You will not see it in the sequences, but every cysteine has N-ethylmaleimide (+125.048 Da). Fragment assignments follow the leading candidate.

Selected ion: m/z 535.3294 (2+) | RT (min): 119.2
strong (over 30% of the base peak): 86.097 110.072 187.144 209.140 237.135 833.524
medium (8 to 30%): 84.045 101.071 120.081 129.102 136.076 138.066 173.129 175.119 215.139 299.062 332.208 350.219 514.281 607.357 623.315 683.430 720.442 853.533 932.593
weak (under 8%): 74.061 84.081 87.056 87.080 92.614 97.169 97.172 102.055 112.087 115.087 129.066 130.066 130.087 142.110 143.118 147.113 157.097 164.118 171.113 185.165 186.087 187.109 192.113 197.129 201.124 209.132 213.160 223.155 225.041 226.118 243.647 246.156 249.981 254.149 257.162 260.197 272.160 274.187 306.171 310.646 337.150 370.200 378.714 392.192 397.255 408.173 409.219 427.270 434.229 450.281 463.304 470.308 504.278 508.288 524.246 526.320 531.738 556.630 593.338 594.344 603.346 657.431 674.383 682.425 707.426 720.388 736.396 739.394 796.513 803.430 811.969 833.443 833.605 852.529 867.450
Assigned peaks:
175.119	y1
274.187	y2
508.288	y4
607.357	y5
720.442	y6
833.524	y7
932.593	y8
237.135	b2
350.219	b3
463.304	b4
257.162	y2-NH3
332.208	b3-H2O
209.140	a2
526.320	parent-H2O^2+
185.165	internal VI-CO
187.109	internal VS
213.160	internal VI
86.097	L/I immonium
110.072	H immonium
112.087	R-NH3 immonium
120.081	F immonium
Best candidate: HVIIVSFVR, probability 99%
Molecular formula: C51H84N14O11 | Mass error: -0.1 ppm | Matched intensity: 57% | Backbone bonds with an ion: 7 of 8 | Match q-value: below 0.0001 | Measured neutral mass: 1068.644 Da
Apparently also in the isolation window: M[+15.9949]RPLPQQLVDYAR (3+, m/z 534.95): y2 246.156, y3 409.219, b4 514.281, y4 524.246, y5 623.315, y6 736.396, b6 739.394, b7 867.450

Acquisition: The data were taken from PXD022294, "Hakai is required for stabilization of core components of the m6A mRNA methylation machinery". This one is from Drosophila melanogaster. Sample details: strain: S2R+; material: cells; genotype: control knockdown (lacZ dsRNA). Proteins were subjected to digestion with trypsin. Acquisition details: instrument Q Exactive Plus, fragmentation HCD.